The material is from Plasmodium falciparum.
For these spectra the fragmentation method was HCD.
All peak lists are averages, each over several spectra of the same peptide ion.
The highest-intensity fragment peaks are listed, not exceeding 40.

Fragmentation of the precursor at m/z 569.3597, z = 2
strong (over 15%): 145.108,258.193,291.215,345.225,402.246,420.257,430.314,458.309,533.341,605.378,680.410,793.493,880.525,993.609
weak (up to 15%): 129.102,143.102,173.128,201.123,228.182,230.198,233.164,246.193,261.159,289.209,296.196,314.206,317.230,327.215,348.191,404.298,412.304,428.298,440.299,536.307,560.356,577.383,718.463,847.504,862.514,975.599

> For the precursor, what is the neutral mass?
First m/z − 1.00728, then × 2: 1136.705 Da.

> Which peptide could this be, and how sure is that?
(itraq4)-LSLFLEK(itraq4)
Confidence: 99%
Other contenders: none

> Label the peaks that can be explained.
tag ion = 145.11, int. SL-28 = 173.13, int. SL = 201.12, a1 = 230.20, int. LF-28 = 233.16, b1 = 258.19, int. LF = 261.16, y1 = 291.22, a2 = 317.23, b2-18 = 327.22, b2 = 345.23, int. SLF = 348.19, y2-18 = 402.25, y2 = 420.26, a3 = 430.31, b3-18 = 440.30, b3 = 458.31, y3 = 533.34, precursor-18^2+ = 560.36, a4 = 577.38, b4 = 605.38, y4 = 680.41, b5 = 718.46, y5 = 793.49, b6 = 847.50, y6-18 = 862.51, y6 = 880.53